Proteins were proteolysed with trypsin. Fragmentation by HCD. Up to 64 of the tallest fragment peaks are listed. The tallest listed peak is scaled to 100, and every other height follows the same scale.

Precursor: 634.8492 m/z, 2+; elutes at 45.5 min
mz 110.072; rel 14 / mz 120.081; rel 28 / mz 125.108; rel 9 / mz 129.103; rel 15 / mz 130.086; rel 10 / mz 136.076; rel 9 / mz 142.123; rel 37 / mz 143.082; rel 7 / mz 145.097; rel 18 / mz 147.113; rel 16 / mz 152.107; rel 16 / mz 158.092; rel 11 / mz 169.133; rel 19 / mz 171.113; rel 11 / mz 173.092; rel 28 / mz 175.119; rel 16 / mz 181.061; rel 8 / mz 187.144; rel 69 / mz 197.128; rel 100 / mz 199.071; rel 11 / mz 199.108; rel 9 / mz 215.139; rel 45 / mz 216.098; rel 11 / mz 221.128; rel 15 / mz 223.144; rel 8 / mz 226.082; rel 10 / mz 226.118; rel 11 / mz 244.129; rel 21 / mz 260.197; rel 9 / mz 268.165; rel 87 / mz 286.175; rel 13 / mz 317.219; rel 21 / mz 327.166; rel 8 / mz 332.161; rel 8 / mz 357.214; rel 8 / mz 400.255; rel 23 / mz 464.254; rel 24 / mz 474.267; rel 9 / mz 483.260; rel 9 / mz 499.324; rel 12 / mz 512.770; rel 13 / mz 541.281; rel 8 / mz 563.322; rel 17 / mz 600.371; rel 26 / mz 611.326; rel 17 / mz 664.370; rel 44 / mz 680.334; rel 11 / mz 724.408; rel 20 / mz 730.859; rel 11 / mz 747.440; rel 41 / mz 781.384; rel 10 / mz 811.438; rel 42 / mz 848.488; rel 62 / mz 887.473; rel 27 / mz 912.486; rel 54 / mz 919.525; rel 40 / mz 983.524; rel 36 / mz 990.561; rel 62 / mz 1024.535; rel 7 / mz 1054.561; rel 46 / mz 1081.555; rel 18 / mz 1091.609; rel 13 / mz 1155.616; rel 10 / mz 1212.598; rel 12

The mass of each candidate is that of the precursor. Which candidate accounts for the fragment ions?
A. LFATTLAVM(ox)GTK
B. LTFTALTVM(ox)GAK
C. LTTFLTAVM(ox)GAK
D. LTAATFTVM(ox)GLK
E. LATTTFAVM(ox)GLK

D, that is, LTAATFTVM(ox)GLK. Matched b and y ions: 2 for A, 4 for B, 4 for C, 14 for D and 8 for E.

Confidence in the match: confident
Peak labels: 197.128 [b2-H2O], 268.165 [b3-H2O], 187.144 [a2], 990.561 [y10-CH4SO], 848.488 [y8-CH4SO], 912.486 [y8], 1054.561 [y10], 215.139 [b2], 664.370 [y6], 811.438 [y7], 747.440 [y7-CH4SO], 919.525 [y9-CH4SO], 983.524 [y9], 120.081 [immonium F], 173.092 [internal-TA], 600.371 [y6-CH4SO], 464.254 [y4], 400.255 [y4-CH4SO], 244.129 [internal-TAA], 317.219 [y3], 145.097 [internal-TA-CO], 563.322 [y5], 147.113 [y1], 129.103 [y1-H2O], 1091.609 [y11-CH4SO], 286.175 [b3], 499.324 [y5-CH4SO], 226.118 [internal-TAA-H2O], 171.113 [internal-GL], 1155.616 [y11], 130.086 [y1-NH3], 260.197 [y2], 483.260 [y9-H2O 2+], 357.214 [b4], 143.082 [internal-AA]